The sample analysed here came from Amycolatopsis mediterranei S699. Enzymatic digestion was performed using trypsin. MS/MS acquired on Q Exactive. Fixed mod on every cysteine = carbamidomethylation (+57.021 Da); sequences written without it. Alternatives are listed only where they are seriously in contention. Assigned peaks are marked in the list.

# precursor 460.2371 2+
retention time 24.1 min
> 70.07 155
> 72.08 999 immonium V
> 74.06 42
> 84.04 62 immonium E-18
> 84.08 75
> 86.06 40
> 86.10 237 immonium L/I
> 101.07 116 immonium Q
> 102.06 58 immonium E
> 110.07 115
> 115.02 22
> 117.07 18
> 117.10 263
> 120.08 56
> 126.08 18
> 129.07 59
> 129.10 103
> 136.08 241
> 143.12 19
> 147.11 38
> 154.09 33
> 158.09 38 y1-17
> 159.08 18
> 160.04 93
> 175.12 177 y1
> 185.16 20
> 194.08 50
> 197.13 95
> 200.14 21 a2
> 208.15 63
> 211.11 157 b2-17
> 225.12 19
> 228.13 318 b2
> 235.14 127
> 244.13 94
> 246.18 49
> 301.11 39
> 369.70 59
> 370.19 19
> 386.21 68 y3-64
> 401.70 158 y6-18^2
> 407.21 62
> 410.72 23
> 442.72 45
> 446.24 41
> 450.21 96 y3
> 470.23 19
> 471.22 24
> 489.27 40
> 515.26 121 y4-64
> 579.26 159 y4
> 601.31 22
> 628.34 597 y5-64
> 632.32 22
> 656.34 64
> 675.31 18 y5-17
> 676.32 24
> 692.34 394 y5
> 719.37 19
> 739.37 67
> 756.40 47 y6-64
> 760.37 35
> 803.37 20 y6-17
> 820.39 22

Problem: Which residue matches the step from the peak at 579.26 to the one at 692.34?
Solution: Gap of 113.08 observed, consistent with residue mass 113.08 for leucine or isoleucine (L/I).

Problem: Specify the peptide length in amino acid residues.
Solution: The peptide is 7 residues long.

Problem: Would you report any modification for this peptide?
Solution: Affirmative: oxidation on M6.

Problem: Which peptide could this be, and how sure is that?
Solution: VQLEQM(ox)R
Posterior probability: 99%

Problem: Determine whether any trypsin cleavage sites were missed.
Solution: There are none.

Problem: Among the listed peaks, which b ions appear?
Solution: b2.